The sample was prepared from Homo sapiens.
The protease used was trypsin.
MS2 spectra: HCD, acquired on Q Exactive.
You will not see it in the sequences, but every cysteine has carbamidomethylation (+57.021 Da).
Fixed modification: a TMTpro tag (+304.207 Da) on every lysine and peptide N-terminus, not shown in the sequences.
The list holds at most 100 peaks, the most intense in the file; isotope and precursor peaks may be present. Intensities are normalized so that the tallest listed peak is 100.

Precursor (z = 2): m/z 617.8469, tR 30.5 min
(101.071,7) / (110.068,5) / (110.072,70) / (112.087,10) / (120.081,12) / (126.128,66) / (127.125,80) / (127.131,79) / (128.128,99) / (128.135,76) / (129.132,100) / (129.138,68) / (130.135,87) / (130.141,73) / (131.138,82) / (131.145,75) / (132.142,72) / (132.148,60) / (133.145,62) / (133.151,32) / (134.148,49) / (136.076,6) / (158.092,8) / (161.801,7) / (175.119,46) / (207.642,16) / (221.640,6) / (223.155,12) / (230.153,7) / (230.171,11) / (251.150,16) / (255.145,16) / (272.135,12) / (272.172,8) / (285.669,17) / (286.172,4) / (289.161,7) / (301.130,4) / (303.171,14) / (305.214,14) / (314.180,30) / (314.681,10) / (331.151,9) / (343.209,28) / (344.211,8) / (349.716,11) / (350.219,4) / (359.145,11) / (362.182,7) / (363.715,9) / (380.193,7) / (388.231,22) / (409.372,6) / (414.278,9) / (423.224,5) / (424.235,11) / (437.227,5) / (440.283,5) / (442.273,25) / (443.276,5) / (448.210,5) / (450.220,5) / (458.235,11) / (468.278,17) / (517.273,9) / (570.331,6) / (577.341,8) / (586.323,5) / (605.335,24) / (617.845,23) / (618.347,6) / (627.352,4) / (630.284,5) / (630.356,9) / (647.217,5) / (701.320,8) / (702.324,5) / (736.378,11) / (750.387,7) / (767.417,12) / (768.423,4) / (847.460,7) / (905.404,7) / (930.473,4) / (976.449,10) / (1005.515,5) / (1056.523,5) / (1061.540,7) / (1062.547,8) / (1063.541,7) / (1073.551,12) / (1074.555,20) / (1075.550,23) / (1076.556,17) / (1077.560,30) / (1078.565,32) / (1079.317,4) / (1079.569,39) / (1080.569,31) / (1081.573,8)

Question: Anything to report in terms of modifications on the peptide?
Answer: Negative.

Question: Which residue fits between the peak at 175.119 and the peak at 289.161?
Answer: Gap 114.042: asparagine (N), residue mass 114.043.

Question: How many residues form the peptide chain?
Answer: The peptide is 7 residues long.

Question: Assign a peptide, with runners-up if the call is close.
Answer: YHIEVNR
Probability correct: 98%

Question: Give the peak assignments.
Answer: tag reporter = 129.13; tag reporter = 128.13; tag reporter = 130.14; tag reporter = 131.14; tag reporter = 127.13; tag reporter = 127.13; tag reporter = 128.14; tag reporter = 131.15; tag reporter = 130.14; tag reporter = 132.14; immonium H = 110.07; tag reporter = 129.14; tag reporter = 126.13; tag reporter = 133.15; tag reporter = 132.15; tag reporter = 134.15; y1 = 175.12; tag reporter = 133.15; b2 = 605.34; parent++ = 617.85; y3 = 388.23; b1 = 468.28; tag ion = 305.21; y2-NH3 = 272.14; y6 = 767.42; b4++ = 424.24; immonium R-NH3 = 112.09; y5 = 630.36; y4 = 517.27; y1-NH3 = 158.09; a2 = 577.34; b4 = 847.46; y2 = 289.16; int. HIE = 380.19; int. HIE-H2O = 362.18; y6-NH3 = 750.39; immonium Y = 136.08; parent++ M+1 = 618.35; a1 = 440.28; y6 M+1 = 768.42